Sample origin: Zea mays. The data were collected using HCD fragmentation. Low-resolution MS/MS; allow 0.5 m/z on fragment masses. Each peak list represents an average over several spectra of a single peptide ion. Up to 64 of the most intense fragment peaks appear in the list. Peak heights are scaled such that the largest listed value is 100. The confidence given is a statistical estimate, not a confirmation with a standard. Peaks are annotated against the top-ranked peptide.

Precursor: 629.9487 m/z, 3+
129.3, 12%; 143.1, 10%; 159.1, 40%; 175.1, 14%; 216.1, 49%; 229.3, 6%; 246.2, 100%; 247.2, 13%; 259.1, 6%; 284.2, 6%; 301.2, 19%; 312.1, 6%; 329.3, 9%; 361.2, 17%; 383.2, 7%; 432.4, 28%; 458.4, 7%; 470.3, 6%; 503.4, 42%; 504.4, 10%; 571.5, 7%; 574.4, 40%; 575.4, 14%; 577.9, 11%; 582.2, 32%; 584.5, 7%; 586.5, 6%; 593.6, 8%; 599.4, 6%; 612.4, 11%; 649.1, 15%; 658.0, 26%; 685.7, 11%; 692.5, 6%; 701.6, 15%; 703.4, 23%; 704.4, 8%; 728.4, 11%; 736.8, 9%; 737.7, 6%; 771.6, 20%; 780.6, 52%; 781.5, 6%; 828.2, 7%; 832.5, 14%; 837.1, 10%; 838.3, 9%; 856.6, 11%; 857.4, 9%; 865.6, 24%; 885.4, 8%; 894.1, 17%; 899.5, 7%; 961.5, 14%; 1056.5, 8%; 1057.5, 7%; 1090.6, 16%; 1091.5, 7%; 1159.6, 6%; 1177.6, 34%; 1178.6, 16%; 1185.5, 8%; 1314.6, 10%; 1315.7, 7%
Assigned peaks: 175.1 is y_1+ +R, 246.2 is y_2+ +A, 361.2 is y_3+ +D, 432.4 is y_4+ +A, 503.4 is y_5+ +A, 574.4 is y_6+ +A, 703.4 is y_7+ +E, 832.5 is y_8+ +E, 961.5 is y_9+ +E, 1090.6 is y_10+ +E, 1177.6 is y_11+ +S, 701.6 is y_13++ +SH, 736.8 is y_14++ +A, 780.6 is y_15++ +S, 837.1 is y_16++ +L, 865.6 is y_17++ +G, 894.1 is y_18++ +G, 159.1 is b_2+ +TG, 216.1 is b_3+ +G, 329.3 is b_4+ +L, 1056.5 is b_11+, 1185.5 is b_12+ +E, 593.6 is b_12++, 229.3 is y_2-NH3+, 1159.6 is y_11-H2O+, 692.5 is y_13-H2O++, 771.6 is y_15-H2O++, 856.6 is y_17-H2O++, 470.3 is b_6-NH3+, 584.5 is b_12-H2O++, 301.2 is a_4+, 649.1 is b_13-H2O++ or y_12-H2O++, 658.0 is y_12++ or b_13++, 1314.6 is y_12+ or b_13+, 504.4 is y_5+ M+1, 575.4 is y_6+ M+1, 704.4 is y_7+ M+1, 1057.5 is b_11+ M+1, 1091.5 is y_10+ M+1, 1178.6 is y_11+ M+1
Proposed sequence: TGGLSASHSEEEEAAADAR
Estimated confidence: confident, 99%
Molecular formula: C74H118N24O34